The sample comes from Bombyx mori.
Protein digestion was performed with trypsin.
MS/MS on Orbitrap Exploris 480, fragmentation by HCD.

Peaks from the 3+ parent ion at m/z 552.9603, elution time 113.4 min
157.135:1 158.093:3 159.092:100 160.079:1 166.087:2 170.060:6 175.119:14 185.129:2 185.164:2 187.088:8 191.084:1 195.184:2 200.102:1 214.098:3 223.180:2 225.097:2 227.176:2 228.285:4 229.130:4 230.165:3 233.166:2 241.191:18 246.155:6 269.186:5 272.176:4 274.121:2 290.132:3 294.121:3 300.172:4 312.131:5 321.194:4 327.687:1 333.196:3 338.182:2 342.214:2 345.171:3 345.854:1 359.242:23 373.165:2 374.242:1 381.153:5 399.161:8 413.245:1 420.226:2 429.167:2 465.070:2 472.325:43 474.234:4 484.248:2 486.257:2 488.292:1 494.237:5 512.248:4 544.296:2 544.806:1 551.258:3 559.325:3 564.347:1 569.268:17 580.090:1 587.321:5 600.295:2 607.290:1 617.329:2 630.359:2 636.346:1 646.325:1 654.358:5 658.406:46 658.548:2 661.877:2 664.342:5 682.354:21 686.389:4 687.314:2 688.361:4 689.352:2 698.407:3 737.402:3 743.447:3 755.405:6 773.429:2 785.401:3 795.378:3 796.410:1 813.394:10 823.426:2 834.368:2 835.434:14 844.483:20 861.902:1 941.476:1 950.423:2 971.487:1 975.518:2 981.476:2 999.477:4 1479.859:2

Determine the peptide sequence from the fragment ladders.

At charge 3+, a precursor m/z of 552.9603 gives a neutral mass of 1655.859 Da.

y ions read from the C-terminal end; the starting point is water plus a proton (19.018):
y1 175.119: +156.101 = R
y2 246.155: +71.036 = A
y3 359.242: +113.087 = L/I
y4 472.325: +113.083 = L/I
y5 658.406: +186.081 = W
y6 844.483: +186.077 = W
y7 975.518: +131.035 = M
Subtract the last y ion from the whole peptide (MH+): 681.35 = an open gap

b series, read from the N-terminus, starting from a proton (1.007):
b ion 312.131: +311.124 = an open gap
b ion 399.161: +87.030 = S
b ion 512.248: +113.087 = L/I
b ion 569.268: +57.020 = G
b ion 682.354: +113.086 = L/I
b ion 813.394: +131.040 = M
b ion 999.477: +186.083 = W

Putting the steps together: [311.124]SLGLMWWLLAR. This is not a full sequence. Mass does not tell L from I, so L stands for either.

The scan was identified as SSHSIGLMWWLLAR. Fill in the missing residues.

311.124 Da is SSH, whose residues add up to 311.123.
Peptide mass: 1655.861 Da (calculated).

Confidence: 99%
Peak assignments:
157.135  internal LA-CO
158.093  y1-NH3
159.092  imm W
175.119  y1
185.129  internal LA
225.097  internal SH
227.176  internal LL
229.130  y2-NH3
246.155  y2
272.176  internal WL-CO
294.121  b3-H2O
300.172  internal WL
312.131  b3
321.194  y5-NH3++
338.182  internal HSI
342.214  y3-NH3
345.171  internal WW-CO
359.242  y3
373.165  internal WW
381.153  b4-H2O
399.161  b4
472.325  y4
484.248  a5
494.237  b5-H2O
512.248  b5
544.806  y8++
551.258  b6-H2O
569.268  b6
654.358  a7
658.406  y5
664.342  b7-H2O
682.354  b7
785.401  a8
795.378  b8-H2O
813.394  b8
844.483  y6
975.518  y7
981.476  b9-H2O
999.477  b9